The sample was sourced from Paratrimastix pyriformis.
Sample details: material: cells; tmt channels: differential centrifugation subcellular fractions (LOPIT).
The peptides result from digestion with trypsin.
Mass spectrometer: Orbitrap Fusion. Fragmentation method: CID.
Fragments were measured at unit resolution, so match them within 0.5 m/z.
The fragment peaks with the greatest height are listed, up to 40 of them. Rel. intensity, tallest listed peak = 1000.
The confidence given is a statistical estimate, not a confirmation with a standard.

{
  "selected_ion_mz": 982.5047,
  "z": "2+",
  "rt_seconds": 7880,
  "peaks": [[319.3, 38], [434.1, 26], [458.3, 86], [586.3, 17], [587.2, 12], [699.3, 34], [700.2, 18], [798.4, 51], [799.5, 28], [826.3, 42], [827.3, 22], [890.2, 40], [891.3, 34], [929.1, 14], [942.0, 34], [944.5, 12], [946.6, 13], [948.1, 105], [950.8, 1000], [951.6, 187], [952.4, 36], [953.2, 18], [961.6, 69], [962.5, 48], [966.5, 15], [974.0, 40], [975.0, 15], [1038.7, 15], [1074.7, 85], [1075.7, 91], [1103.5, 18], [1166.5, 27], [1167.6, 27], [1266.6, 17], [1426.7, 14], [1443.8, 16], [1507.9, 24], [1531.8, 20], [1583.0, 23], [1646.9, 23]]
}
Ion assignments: [(319.3, "y3 +GSR"), (434.1, "y4 +D"), (890.2, "y8"), (1166.5, "y10 +YI"), (458.3, "b2 +[TMT6plex]-LD"), (586.3, "b3 +Q"), (699.3, "b4 +L"), (798.4, "b5 +V"), (961.6, "b6 +Y"), (1074.7, "b7 +I"), (944.5, "b6-NH3"), (700.2, "b4 13C"), (799.5, "b5 13C"), (962.5, "b6 13C")]
Leading candidate: [TMT6plex]-LDQLVYIPM[Oxidation]PDDGSR, near certain, 99%
Calculated mass: 1962.9924 Da | Precursor error: +1.3 ppm | Backbone bonds with an ion: 8 of 14 | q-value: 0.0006 | Protein: Cell division control protein 48 E (PAPYR_6990, A0ABQ8UE22) | Protein positions: 705-719 | Protein's organism: Paratrimastix pyriformis | Stretches of unproven order: L1-D2, P8-D11, G13-R15